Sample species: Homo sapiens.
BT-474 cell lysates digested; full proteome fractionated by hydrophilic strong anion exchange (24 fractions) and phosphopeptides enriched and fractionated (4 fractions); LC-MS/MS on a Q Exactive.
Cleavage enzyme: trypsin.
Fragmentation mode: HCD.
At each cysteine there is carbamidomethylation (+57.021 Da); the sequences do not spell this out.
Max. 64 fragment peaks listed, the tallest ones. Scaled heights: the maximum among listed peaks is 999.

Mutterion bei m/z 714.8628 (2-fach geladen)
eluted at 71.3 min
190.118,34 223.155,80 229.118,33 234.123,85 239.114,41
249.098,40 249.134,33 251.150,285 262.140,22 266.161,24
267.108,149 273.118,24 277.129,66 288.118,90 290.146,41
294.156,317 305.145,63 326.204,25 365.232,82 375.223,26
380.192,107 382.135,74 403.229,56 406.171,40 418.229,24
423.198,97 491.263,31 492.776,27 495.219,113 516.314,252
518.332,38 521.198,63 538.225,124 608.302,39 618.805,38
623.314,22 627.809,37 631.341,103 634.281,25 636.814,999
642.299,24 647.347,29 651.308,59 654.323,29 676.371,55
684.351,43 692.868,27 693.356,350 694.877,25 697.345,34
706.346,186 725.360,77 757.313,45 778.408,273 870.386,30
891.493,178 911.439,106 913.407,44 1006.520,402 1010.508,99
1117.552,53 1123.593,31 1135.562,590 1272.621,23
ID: (carb)-IHEDIFDIIDR
Confidence: 0.99
PTMs: carbamylation on the N-terminus; Elemental formula: C63H97N17O21; Precursor error: +4.6 ppm; Order not shown by the fragments: none
Peak identities: 636.814 (y10(2+)), 1135.562 (y9), 1006.520 (y8), 294.156 (b2), 778.408 (y6), 516.314 (y4), 706.346 (prec-17(2+)), 891.493 (y7), 267.108 (int HE), 538.225 (b4), 495.219 (int HEDI), 631.341 (y5), 423.198 (b3), 382.135 (int HED), 651.308 (b5), 403.229 (y3), 1117.552 (y9-18), 913.407 (b7), 290.146 (y2), 239.114 (int HE-28), 249.098 (int HE-18), 627.809 (b10(2+)), 229.118 (int DI), 266.161 (a2), 273.118 (y2-17), 1272.621 (y10), 623.314 (a5)